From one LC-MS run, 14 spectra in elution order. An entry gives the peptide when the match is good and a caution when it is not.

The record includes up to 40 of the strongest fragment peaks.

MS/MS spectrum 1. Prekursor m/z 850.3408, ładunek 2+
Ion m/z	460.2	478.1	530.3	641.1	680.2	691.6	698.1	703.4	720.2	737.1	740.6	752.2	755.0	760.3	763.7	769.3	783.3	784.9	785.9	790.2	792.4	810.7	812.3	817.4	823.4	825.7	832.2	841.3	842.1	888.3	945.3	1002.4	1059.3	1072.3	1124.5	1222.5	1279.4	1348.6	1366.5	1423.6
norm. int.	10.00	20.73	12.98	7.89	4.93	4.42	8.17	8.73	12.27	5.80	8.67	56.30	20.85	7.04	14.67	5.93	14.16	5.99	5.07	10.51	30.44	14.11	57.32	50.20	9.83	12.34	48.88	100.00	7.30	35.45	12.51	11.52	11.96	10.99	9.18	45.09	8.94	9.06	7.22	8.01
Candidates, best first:
#1 (tmt)-SSGS(ph)PYGGGYGSGGGSG 80%
#2 (tmt)-SS(ph)GSPYGGGYGSGGGSG 10%
#3 (tmt)-S(ph)SGSPYGGGYGSGGGSG 5%
Positional isomers that this scan does not fully resolve.
Annotation, assuming the first: 841.3 -> parent-H2O²⁺; 812.3 -> y11; 1222.5 -> b10; 888.3 -> b6; 755.0 -> y10; 478.1 -> y7; 530.3 -> b4-H3PO4; 945.3 -> b7; 1059.3 -> b9; 1002.4 -> b8; 1072.3 -> y13; 790.2 -> b6-H3PO4; 460.2 -> y7-H2O; 1124.5 -> b10-H3PO4; 1348.6 -> b12-H2O; 1279.4 -> b11; 698.1 -> y9; 1423.6 -> b13; 641.1 -> y8; 1366.5 -> b12; 737.1 -> y10-H2O; 680.2 -> y9-H2O

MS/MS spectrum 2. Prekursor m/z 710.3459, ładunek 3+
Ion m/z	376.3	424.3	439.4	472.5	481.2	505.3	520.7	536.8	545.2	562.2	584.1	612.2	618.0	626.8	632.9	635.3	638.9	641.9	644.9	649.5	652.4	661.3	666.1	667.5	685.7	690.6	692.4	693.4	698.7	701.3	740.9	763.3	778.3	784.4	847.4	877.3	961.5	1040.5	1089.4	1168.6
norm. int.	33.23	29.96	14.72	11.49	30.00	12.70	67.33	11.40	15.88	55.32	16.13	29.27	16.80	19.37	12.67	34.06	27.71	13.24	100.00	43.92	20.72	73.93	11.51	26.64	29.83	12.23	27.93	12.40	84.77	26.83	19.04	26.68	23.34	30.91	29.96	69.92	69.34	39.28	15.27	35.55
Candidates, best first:
#1 (tmt)-NYQQNYQNS(-h2o)ESGEK(tmt) 90%
Chemical formula: C85[13C]8H139N23[15N]2O32
Annotation: 877.3 -> b5 or b13²⁺; 961.5 -> y7; 562.2 -> y3; 649.5 -> y4; 1040.5 -> b6; 1168.6 -> b7; 635.3 -> b3; 376.3 -> y1; 784.4 -> b11²⁺; 481.2 -> y7²⁺; 424.3 -> y6²⁺; 847.4 -> y6; 763.3 -> b4; 667.5 -> b9-H2O²⁺; 778.3 -> y5; 626.8 -> y9²⁺; 740.9 -> b10²⁺; 545.2 -> y8²⁺ or y3-NH3; 1089.4 -> y8; 439.4 -> b5²⁺; 641.9 -> b8²⁺; 505.3 -> y2; 632.9 -> b8-H2O²⁺

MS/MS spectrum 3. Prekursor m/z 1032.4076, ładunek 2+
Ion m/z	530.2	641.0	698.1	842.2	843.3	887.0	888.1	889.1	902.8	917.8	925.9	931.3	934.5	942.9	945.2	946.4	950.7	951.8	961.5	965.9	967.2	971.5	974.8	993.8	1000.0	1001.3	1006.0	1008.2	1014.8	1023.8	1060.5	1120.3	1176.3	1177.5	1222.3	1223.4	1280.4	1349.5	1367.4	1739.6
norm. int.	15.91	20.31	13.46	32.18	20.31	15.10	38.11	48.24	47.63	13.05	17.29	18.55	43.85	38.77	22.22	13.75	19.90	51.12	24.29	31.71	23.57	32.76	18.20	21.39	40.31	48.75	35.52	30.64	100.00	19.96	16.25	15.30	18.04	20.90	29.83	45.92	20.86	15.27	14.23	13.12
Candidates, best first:
#1 (tmt)-SSGS(ph)PYGGGYGSGGGSGGYGS 70%
#2 (tmt)-SS(ph)GSPYGGGYGSGGGSGGYGS 10%
#3 (tmt)-S(ph)SGSPYGGGYGSGGGSGGYGS 5%
Positional isomers that this scan does not fully resolve.
Annotation, assuming the first: 888.1 -> b6; 842.2 -> y11; 1222.3 -> b10; 961.5 -> b9-H3PO4; 945.2 -> b7; 641.0 -> y8; 843.3 -> y11 isotope; 1176.3 -> y15; 530.2 -> b4-H3PO4; 698.1 -> y9

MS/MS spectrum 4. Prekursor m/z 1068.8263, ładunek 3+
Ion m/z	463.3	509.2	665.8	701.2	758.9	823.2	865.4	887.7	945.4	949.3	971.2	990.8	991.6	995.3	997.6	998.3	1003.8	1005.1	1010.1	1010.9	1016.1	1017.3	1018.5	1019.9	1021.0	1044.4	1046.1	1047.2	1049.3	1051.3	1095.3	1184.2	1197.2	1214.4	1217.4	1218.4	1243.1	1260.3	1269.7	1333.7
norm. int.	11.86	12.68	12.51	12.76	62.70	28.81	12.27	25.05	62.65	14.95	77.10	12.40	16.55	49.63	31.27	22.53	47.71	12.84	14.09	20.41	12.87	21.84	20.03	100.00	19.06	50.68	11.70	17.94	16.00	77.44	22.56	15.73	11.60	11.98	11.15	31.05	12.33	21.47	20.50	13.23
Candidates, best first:
#1 SDYSTGGPPPGPPPPAGGGGGAGGAGGGPPPGPPGAGDR 60%
#2 another sequence or form 40%
Annotation: 945.4 -> b23²⁺; 823.2 -> y9; 1095.3 -> y28²⁺; 998.3 -> y26²⁺; 1017.3 -> y11; 949.3 -> y25²⁺; 865.4 -> y23²⁺

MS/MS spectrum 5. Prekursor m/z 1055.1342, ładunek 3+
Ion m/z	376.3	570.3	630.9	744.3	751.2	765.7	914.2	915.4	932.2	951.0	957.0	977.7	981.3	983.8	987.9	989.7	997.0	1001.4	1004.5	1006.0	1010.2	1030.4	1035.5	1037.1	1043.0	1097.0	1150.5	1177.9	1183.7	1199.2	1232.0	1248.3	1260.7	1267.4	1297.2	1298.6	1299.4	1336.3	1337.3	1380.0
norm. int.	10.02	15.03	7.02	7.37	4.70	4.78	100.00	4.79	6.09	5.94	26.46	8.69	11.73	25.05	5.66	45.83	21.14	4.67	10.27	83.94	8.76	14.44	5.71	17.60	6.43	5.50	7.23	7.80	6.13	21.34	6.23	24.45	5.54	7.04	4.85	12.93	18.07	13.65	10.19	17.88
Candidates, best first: none found

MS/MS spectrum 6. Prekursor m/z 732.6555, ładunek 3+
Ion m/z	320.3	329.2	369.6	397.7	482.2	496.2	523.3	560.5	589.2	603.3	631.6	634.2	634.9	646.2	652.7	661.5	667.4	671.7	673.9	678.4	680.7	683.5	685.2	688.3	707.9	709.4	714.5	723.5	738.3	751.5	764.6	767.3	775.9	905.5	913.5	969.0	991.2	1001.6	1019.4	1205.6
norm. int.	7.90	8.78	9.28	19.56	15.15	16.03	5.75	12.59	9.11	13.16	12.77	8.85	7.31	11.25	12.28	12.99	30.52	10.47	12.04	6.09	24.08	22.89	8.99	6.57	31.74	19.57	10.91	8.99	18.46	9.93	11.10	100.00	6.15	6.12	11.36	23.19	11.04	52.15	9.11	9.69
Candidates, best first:
#1 (tmt)-RTS(ph)S(ph)AVWNS(ph)PPLQGAR 40%
#2 (tmt)-RT(ph)SS(ph)AVWNS(ph)PPLQGAR 25%
#3 (tmt)-RT(ph)S(ph)SAVWNS(ph)PPLQGAR 15%
#4 another sequence or form 20%
Positional isomers that this scan does not fully resolve.
Annotation, assuming the first: 680.7 -> b9-H3PO4²⁺; 397.7 -> b5-H3PO4²⁺; 738.3 -> y7; 496.2 -> b6²⁺; 603.3 -> y10²⁺; 652.7 -> y11²⁺; 646.2 -> b8²⁺; 1205.6 -> y10; 369.6 -> y7²⁺; 589.2 -> b7²⁺; 1019.4 -> y9; 688.3 -> y12²⁺; 905.5 -> y8

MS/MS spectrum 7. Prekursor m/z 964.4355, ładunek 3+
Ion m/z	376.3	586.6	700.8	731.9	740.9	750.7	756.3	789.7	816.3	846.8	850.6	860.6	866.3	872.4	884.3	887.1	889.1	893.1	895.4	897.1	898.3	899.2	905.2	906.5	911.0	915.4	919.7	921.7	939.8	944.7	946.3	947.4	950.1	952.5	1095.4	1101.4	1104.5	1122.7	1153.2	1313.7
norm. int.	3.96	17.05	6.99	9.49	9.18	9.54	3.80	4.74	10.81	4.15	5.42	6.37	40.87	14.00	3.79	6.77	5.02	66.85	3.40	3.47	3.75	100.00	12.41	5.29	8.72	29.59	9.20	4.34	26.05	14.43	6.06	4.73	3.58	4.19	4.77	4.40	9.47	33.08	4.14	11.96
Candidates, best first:
#1 (tmt)-RVSRSS(ph)FS(ph)S(ph)DPDESEGIPLK(tmt) 15%
#2 (tmt)-RVSRS(ph)SFS(ph)S(ph)DPDESEGIPLK(tmt) 10%
#3 (tmt)-RVS(ph)RSS(ph)FSS(ph)DPDESEGIPLK(tmt) 10%
#4 (tmt)-RVS(ph)RSSFS(ph)S(ph)DPDESEGIPLK(tmt) 10%
#5 another sequence or form 55%
Positional isomers that this scan does not fully resolve.
Annotation, assuming the first: 586.6 -> y3; 1313.7 -> y10; 731.9 -> b16³⁺; 1104.5 -> b17-H3PO4²⁺; 740.9 -> b10-H3PO4²⁺; 906.5 -> y14-H3PO4²⁺; 846.8 -> b12-H3PO4²⁺; 1153.2 -> b18-H3PO4²⁺; 376.3 -> y1

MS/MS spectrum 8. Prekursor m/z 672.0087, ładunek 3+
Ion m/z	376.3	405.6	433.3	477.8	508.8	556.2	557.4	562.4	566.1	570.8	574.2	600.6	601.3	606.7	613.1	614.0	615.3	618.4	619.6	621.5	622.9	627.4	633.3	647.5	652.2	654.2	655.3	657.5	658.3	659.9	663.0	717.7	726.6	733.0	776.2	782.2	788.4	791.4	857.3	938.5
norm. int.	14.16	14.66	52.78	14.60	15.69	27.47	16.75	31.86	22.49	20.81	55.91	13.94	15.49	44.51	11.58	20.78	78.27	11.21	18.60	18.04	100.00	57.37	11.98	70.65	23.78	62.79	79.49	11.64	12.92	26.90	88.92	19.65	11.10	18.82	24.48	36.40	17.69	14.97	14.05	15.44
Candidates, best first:
#1 (tmt)-ESTQLS(ph)PADLTEGK(tmt) 98%
Chemical formula: C77[13C]8H143N18[15N]2O33P
Annotation: 663.0 -> y4; 627.4 -> b10-H3PO4²⁺; 433.3 -> y2; 782.2 -> b12-H2O²⁺; 562.4 -> y3 or b8²⁺; 570.8 -> b9-H3PO4²⁺; 614.0 -> y9²⁺; 619.6 -> b9²⁺; 621.5 -> y10-H3PO4²⁺; 788.4 -> b5; 791.4 -> b12²⁺; 477.8 -> b7-H3PO4²⁺; 376.3 -> y1; 857.3 -> b6-H3PO4; 658.3 -> b4-NH3

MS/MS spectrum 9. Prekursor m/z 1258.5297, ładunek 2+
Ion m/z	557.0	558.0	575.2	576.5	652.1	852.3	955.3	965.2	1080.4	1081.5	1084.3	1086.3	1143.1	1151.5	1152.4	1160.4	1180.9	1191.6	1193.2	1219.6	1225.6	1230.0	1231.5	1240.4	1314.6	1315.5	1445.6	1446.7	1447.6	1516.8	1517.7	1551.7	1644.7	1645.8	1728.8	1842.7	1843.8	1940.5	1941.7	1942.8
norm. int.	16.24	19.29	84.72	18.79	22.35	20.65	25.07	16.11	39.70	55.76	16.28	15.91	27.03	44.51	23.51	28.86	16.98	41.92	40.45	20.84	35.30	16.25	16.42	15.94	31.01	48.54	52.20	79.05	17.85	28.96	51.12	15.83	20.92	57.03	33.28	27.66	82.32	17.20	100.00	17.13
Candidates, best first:
#1 (tmt)-GHLDAELDAYMAQT(ph)DPETND via the M+1 peak 85%
#2 (tmt)-GHLDAELDAYMAQTDPET(ph)ND via the M+1 peak 5%
Positional isomers that this scan does not fully resolve.
Chemical formula: C99[13C]4H157N25[15N]O43PS
Annotation, assuming the first: 575.2 -> y5; 1445.6 -> b11; 1151.5 -> b9; 1191.6 -> b19²⁺; 1080.4 -> b8; 1314.6 -> b10; 1516.8 -> b12; 1842.7 -> b15-H3PO4; 1152.4 -> b9 isotope; 652.1 -> b4; 1644.7 -> b13; 852.3 -> b6

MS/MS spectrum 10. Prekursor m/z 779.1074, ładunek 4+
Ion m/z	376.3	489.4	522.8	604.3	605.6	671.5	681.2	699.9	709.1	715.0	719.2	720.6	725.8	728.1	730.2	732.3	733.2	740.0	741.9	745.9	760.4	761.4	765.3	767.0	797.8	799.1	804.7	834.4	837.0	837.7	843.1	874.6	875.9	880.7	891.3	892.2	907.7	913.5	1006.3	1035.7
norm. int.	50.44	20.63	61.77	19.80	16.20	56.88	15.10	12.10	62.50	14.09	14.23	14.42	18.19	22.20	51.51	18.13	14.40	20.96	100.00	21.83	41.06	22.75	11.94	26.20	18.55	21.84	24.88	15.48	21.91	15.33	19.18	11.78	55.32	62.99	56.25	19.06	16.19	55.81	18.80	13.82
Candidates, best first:
#1 (tmt)-RGT(ph)S(ph)PRPPEGGLGYS(ph)QLGDDDLK(tmt) 80%
#2 (tmt)-RGT(ph)S(ph)PRPPEGGLGY(ph)SQLGDDDLK(tmt) 5%
#3 another sequence or form 15%
Positional isomers that this scan does not fully resolve.
Annotation, assuming the first: 709.1 -> b17-H3PO4³⁺; 522.8 -> b6²⁺; 671.5 -> b16-H3PO4³⁺; 891.3 -> y6; 913.5 -> b22³⁺; 875.9 -> b21³⁺; 376.3 -> y1; 760.4 -> y11²⁺; 489.4 -> y2; 604.3 -> y3; 892.2 -> y6 isotope; 797.8 -> b12²⁺; 732.3 -> b11-H2O²⁺ or y10²⁺; 834.4 -> y5; 719.2 -> y4; 1035.7 -> y17²⁺

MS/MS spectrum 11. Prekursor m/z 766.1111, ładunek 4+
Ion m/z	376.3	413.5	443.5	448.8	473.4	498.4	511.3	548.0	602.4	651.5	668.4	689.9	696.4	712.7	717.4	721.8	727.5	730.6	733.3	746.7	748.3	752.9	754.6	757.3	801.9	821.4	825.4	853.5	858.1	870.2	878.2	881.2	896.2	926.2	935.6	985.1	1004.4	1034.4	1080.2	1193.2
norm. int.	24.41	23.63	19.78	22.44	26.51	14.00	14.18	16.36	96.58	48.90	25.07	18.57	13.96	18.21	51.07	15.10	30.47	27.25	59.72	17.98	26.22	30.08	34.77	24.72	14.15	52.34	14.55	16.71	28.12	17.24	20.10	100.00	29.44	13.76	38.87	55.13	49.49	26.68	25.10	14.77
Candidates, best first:
#1 (tmt)-PLAGQEAVVDLHADDSRIS(ph)EDETER 45%
#2 (tmt)-PLAGQEAVVDLHADDSRISEDET(ph)ER 40%
#3 (tmt)-PLAGQEAVVDLHADDS(ph)RISEDETER 15%
Positional isomers that this scan does not fully resolve.
Annotation, assuming the first: 881.2 -> b15²⁺; 602.4 -> y10-H3PO4²⁺; 821.4 -> y14-H3PO4²⁺; 717.4 -> y12-H3PO4²⁺; 651.5 -> y10²⁺; 935.6 -> y16-H3PO4²⁺; 752.9 -> y13-H3PO4²⁺; 730.6 -> b12²⁺; 1034.4 -> y17²⁺ or y18-H3PO4²⁺; 473.4 -> y7²⁺; 668.4 -> a5; 413.5 -> b6²⁺; 689.9 -> y17³⁺; 746.7 -> y19³⁺; 870.2 -> y14²⁺; 548.0 -> b9²⁺ or y14-H3PO4³⁺; 825.4 -> b6; 511.3 -> b3; 801.9 -> y13²⁺; 498.4 -> b8²⁺; 696.4 -> b5

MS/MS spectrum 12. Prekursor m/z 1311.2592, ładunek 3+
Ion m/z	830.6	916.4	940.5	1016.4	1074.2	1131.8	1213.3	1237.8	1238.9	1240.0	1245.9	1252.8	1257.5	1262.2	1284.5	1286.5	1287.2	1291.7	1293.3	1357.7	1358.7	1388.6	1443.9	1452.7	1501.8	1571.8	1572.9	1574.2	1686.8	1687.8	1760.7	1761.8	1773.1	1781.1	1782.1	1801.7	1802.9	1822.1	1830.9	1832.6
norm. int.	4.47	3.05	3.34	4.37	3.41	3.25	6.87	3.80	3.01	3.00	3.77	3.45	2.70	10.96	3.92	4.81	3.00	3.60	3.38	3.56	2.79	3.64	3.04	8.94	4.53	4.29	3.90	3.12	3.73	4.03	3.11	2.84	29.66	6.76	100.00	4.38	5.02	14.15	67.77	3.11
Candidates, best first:
#1 (tmt)-N(deam)GILAIEGTGSDVDDDMS(ph)GDEK(tmt)QDNESNVDPR 75%
#2 (tmt)-NGILAIEGTGSDVDDDMS(ph)GDEK(tmt)QDNESNVDPR via the M+1 peak 15%
Either deamidation, or the instrument picked a heavier isotope.
Annotation, assuming the first: 1782.1 -> b30-H3PO4²⁺; 1830.9 -> b30²⁺; 1773.1 -> b29²⁺; 1822.1 -> b30-H2O²⁺; 1452.7 -> b24-H3PO4²⁺; 1501.8 -> b24²⁺; 830.6 -> y12²⁺; 1016.4 -> y16-H3PO4²⁺; 1388.6 -> y22²⁺; 1074.2 -> y17-H3PO4²⁺; 1131.8 -> y18-H3PO4²⁺; 1574.2 -> b26-H3PO4²⁺; 916.4 -> y14²⁺

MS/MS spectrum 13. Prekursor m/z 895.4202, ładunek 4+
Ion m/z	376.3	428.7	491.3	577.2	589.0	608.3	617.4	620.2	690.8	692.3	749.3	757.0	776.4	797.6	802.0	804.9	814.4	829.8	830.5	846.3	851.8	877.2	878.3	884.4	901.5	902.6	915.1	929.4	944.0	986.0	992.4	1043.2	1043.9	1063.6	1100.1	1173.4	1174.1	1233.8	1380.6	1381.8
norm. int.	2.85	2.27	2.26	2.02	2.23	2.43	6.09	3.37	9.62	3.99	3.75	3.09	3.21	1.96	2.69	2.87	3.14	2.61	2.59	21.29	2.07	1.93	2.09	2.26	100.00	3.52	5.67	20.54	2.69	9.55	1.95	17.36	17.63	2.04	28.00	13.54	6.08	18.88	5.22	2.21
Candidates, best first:
#1 (tmt)-K(tmt)PATPAEDDEDDDIDLFGS(-h2o)DNEEEDK(tmt) 75%
#2 (tmt)-K(tmt)PATPAEDDEDDDIDLFGSD(-h2o)NEEEDK(tmt) 10%
Positional isomers that this scan does not fully resolve.
Annotation, assuming the first: 901.5 -> b21³⁺; 1100.1 -> b16²⁺; 929.4 -> b13²⁺; 1233.8 -> y9; 1043.9 -> b15²⁺; 1173.4 -> b17²⁺; 690.8 -> y10²⁺; 986.0 -> b14²⁺; 617.4 -> y9²⁺; 1380.6 -> y10; 692.3 -> b9²⁺; 749.3 -> y4; 620.2 -> y3; 814.4 -> b11²⁺; 757.0 -> b10²⁺; 804.9 -> y12²⁺; 376.3 -> y1; 428.7 -> b4²⁺; 491.3 -> y2; 589.0 -> y8²⁺; 878.3 -> y5; 992.4 -> y6

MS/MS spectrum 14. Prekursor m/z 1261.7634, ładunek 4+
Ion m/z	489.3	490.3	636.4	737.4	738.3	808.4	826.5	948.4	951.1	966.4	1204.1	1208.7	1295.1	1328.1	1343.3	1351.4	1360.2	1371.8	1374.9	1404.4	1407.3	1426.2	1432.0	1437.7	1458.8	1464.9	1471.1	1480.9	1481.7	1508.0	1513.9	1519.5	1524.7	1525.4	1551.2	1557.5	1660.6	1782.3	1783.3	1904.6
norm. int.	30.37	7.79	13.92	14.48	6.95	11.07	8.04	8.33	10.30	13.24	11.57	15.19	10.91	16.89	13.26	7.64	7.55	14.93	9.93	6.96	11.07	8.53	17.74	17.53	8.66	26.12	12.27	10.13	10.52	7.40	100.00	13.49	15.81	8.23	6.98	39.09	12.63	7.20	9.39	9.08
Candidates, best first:
#1 (tmt)-QNPEQSADEDAEK(tmt)NEEDS(ph)EGS(ph)S(ph)DEDEDEDGVSAATFLK(tmt) 25%
#2 (tmt)-QNPEQS(ph)ADEDAEK(tmt)NEEDS(ph)EGSS(ph)DEDEDEDGVSAATFLK(tmt) 10%
#3 (tmt)-QNPEQS(ph)ADEDAEK(tmt)NEEDS(ph)EGS(ph)SDEDEDEDGVSAATFLK(tmt) 10%
#4 (tmt)-QNPEQS(ph)ADEDAEK(tmt)NEEDSEGS(ph)S(ph)DEDEDEDGVSAATFLK(tmt) 10%
#5 another sequence or form 45%
Positional isomers that this scan does not fully resolve.
Annotation, assuming the first: 489.3 -> y2; 737.4 -> y4; 636.4 -> y3; 1343.3 -> b10; 966.4 -> y7; 1660.6 -> b24²⁺; 808.4 -> y5; 1481.7 -> y12; 951.1 -> b13²⁺; 1904.6 -> b28²⁺; 948.4 -> y7-H2O; 826.5 -> b5; 490.3 -> y2 isotope; 1782.3 -> b26²⁺; 738.3 -> y4 isotope

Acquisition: The origin of the sample is Homo sapiens. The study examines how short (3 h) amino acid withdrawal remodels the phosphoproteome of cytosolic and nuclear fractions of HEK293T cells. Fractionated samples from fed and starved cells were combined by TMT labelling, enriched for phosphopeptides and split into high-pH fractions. Nuclear/cytosolic fractionation; LysC/trypsin digestion, TMT labelling and pooling, Fe-NTA phosphopeptide enrichment, high-pH reversed-phase fractionation (6 fractions); nanoLC on Accucore150 C18, Orbitrap Fusion Lumos, SPS-MS3 TMT. Recorded for this sample: strain: HEK293T; material: cells; extract: phosphopeptide enrichment (Fe-NTA); fraction: 3. Protease for the digest: trypsin. Spectra from Orbitrap Fusion Lumos, fragmentation method CID. Expect fragment mass errors of up to 0.5 m/z.